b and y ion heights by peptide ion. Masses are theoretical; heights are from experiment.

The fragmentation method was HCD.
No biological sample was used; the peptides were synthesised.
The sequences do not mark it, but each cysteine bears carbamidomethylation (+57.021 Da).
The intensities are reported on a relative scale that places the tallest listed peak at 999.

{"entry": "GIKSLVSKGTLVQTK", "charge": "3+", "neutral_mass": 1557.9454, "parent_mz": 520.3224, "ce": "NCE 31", "mz": [147.113,171.113,248.160,294.689,299.208,376.219,386.240,407.263,435.774,437.771,475.287,481.287,486.298,499.324,530.822,542.840,587.364,588.372,592.374,598.392,630.880,656.403,685.424,689.419,694.927,706.927,746.441,874.536,961.568,1060.636], "intensity": [439,171,244,24,122,158,171,122,49,195,256,268,97,171,207,97,231,219,61,280,975,61,183,207,329,61,999,97,171,73], "ann": ["y1","b2","y2","y5^2","b3","y3","b4","b8^2","b9^2","y8^2","y4","y9^2","b10^2","b5","y10^2","b11^2","y11^2","y5","b12^2","b6","y12^2","b13^2","b7","y6","y13^2","b14^2","y7","y8","y9","y10"]}

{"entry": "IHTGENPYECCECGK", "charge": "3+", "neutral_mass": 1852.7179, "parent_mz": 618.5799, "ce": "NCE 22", "mz": [147.113,204.134,251.150,326.656,327.123,352.198,364.165,375.182,407.138,456.714,471.659,493.208,521.235,538.262,601.251,601.717,652.305,653.238,658.739,745.787,749.358,802.295,813.269,825.803,854.313,912.421,942.311,1041.464,1105.375], "intensity": [10,80,40,50,30,10,80,450,200,240,100,80,310,50,70,509,869,130,20,40,50,40,619,90,30,140,999,100,80], "ann": ["y1","y2","b2","b6^2","y5^2","b3","y3","b7^2","y6^2","b8^2","y7^2","y4","b9^2","b5","b10^2","y9^2","b6","y5","y10^2","b12^2","b7","y13^2","y6","b13^2","b14^2","b8","y7","b9","y8"]}

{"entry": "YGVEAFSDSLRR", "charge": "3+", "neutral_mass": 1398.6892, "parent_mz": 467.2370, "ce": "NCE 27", "mz": [175.119,221.092,266.172,320.160,367.201,440.735,476.254,531.336,540.775,590.309,618.820], "intensity": [30,150,60,30,20,90,310,30,589,340,999], "ann": ["y1","b2","y4^2","b3","y6^2","y7^2","y8^2","y4","y9^2","y10^2","y11^2"]}

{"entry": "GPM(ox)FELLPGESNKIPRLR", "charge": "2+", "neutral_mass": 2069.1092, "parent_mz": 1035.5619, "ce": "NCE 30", "mz": [175.119,541.357,633.867,691.312,746.952,804.396,983.611,1266.728], "intensity": [250,500,250,250,500,250,250,999], "ann": ["y1","y4","y11^2","b6","y13^2","b7","y8","y11"]}

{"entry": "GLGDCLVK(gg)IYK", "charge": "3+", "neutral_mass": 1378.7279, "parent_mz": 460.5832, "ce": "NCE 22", "mz": [147.113,171.113,310.176,333.203,382.737,423.260,503.192,519.294,576.808,605.318,616.276,665.398,764.466,877.551,1037.581], "intensity": [60,140,90,20,20,80,30,130,70,999,40,210,150,60,10], "ann": ["y1","b2","y2","y4^2","y5^2","y3","b5","y7^2","y8^2","y9^2","b6","y4","y5","y6","y7"]}

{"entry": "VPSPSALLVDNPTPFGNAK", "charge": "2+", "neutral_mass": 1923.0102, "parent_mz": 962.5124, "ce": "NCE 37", "mz": [147.113,197.128,218.150,284.160,332.193,389.214,536.283,539.282,633.336,652.366,734.383,765.451,820.936,831.436,945.479,979.546,1060.506,1093.589,1159.574,1272.658,1385.742,1456.779,1640.864], "intensity": [120,230,60,90,80,220,80,70,999,80,70,80,20,390,240,50,230,30,190,120,60,40,40], "ann": ["y1","b2","y2","b3","y3","y4","y5","b6","y6","b7","y7","b8","y16^2","y8","y9","b10","y10","b11","y11","y12","y13","y14","y16"]}

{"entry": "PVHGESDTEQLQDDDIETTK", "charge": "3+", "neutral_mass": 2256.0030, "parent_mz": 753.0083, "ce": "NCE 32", "mz": [147.113,197.128,248.160,334.187,349.208,361.659,391.209,412.183,476.704,478.251,520.251,532.741,540.733,591.335,597.275,607.283,653.312,706.362,722.310,821.389,823.358,936.416,952.401,1064.474,1080.459,1177.558,1193.543,1305.617], "intensity": [220,110,210,90,420,110,80,110,360,390,170,100,350,210,50,80,40,160,300,190,390,999,559,480,629,330,190,50], "ann": ["y1","b2","y2","b3","y3","b7^2","b4","b8^2","b9^2","y4","b5","y9^2","b10^2","y5","b11^2","b6","y11^2","y6","b7","y7","b8","y8","b9","y9","b10","y10","b11","y11"]}

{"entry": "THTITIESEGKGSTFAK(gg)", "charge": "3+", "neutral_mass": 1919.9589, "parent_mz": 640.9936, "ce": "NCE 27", "mz": [239.114,261.156,332.193,340.162,453.246,455.243,479.261,554.293,563.280,580.309,627.802,667.377,671.336,684.344,721.860,724.362,734.868,791.410,795.394,796.420,830.912,841.933,883.452,909.479,1012.495,1038.521,1069.516,1125.553,1254.596], "intensity": [819,999,420,250,80,30,110,160,80,40,60,120,50,30,60,80,140,80,190,250,270,260,50,160,130,40,80,140,90], "ann": ["b2","y1","y2","b3","b4","y8^2","y3","b5","y10^2","y4","y11^2","b6","b13^2","y12^2","b14^2","y6","y13^2","y14^2","b15^2","b7","b16^2","y15^2","b8","y8","b9","y9","b10","y10","y11"]}

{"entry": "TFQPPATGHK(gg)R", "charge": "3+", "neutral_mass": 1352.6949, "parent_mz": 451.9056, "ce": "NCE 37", "mz": [175.119,249.123,277.662,306.172,356.696,377.182,392.215,417.257,440.741,489.267,554.316,611.337,712.385,783.422,880.475,977.528], "intensity": [160,140,60,30,100,30,90,130,609,400,140,380,500,440,999,40], "ann": ["y1","b2","y3^2","y4^2","y5^2","b3","y6^2","y2","y7^2","y8^2","y3","y4","y5","y6","y7","y8"]}

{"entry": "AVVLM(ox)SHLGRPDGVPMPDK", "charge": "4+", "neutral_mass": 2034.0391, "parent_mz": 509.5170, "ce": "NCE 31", "mz": [147.113,171.113,180.100,262.140,270.181,294.147,359.193,473.578,478.231,490.233,502.589,551.601,556.282,584.793,587.286,589.296,617.333,622.318,641.335,655.341,709.864,724.888,743.376,753.380,754.392,826.898,883.440,955.455,1111.556], "intensity": [363,477,68,68,45,34,454,45,11,23,45,284,102,193,193,693,34,999,170,68,170,23,79,340,238,272,68,45,23], "ann": ["y1","b2","y3^2","y2","b3","y5^2","y3","y13^3","y9^2","y4","y14^3","y15^3","y10^2","y11^2","y5","y16^3","b6","y17^3","y12^2","y18^3","y13^2","b14^2","y7","y14^2","b7","y15^2","y16^2","y9","y10"]}

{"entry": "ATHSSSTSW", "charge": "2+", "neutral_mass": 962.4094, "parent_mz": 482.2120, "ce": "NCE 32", "mz": [205.097,292.129,310.151,397.183,484.215,571.247,654.273,672.295,759.327], "intensity": [999,450,280,250,160,110,260,70,180], "ann": ["y1","y2","b3","b4","b5","b6","y6","b7","b8"]}

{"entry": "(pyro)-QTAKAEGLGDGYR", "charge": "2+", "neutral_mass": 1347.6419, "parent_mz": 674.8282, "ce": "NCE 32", "mz": [175.119,284.124,338.182,395.204,412.219,483.256,510.231,533.270,567.252,568.788,612.299,669.320,680.336,737.358,782.404,839.426,866.400,937.437,954.453,1065.532], "intensity": [130,10,30,999,100,390,150,220,380,60,180,30,110,609,40,20,529,769,140,40], "ann": ["y1","b3","y2","y3","b4","b5","y4","y10^2","y5","y11^2","b6","b7","y6","y7","b8","b9","y8","y9","b10","y10"]}